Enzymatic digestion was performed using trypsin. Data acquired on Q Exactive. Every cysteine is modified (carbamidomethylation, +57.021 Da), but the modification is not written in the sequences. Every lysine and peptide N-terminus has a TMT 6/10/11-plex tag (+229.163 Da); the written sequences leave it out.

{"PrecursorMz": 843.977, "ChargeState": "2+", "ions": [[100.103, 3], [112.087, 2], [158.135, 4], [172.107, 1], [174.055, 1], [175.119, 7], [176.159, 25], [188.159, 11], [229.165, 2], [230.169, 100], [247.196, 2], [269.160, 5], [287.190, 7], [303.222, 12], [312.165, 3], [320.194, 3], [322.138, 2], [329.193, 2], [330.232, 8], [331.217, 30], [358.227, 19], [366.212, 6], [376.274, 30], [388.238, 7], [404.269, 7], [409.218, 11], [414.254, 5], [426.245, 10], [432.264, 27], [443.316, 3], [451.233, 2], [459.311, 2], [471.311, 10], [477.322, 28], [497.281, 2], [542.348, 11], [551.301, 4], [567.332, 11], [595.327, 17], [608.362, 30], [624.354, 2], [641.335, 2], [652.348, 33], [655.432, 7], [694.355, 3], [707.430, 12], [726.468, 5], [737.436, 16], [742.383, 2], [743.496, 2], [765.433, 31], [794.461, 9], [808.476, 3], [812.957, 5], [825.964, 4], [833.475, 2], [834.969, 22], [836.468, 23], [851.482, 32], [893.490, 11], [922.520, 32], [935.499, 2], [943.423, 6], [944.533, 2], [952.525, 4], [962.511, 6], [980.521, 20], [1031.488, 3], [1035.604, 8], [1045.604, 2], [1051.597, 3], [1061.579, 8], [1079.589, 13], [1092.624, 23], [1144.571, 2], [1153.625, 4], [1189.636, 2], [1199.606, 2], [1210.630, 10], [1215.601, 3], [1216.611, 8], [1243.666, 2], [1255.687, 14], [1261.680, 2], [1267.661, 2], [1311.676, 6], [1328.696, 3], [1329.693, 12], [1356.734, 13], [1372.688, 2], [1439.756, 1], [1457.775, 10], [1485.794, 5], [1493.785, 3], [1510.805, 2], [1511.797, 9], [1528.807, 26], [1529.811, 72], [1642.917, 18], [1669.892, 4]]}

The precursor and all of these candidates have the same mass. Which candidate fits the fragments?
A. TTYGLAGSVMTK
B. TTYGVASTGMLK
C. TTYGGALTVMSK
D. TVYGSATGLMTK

Candidate A. Matched b and y ion counts: 23 for A, 10 for B, 12 for C and 8 for D.

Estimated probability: 0.99
Matched peaks: 230.169 -> whole tag, 303.222 -> a1, 322.138 -> internal TYG, 331.217 -> b1, 376.274 -> y1, 404.269 -> a2, 414.254 -> b2-H2O, 426.245 -> y6++, 432.264 -> b2, 459.311 -> y2-H2O, 477.322 -> y2, 567.332 -> a3, 595.327 -> b3, 608.362 -> y3, 624.354 -> a4, 652.348 -> b4, 707.430 -> y4, 737.436 -> a5, 765.433 -> b5, 794.461 -> y5, 808.476 -> a6, 833.475 -> y6-H2O, 834.969 -> p-H2O++, 836.468 -> b6, 851.482 -> y6, 893.490 -> b7, 922.520 -> y7, 952.525 -> a8, 962.511 -> b8-H2O, 980.521 -> b8, 1035.604 -> y8, 1051.597 -> a9, 1061.579 -> b9-H2O, 1079.589 -> b9, 1092.624 -> y9, 1210.630 -> b10, 1255.687 -> y10, 1311.676 -> b11, 1356.734 -> y11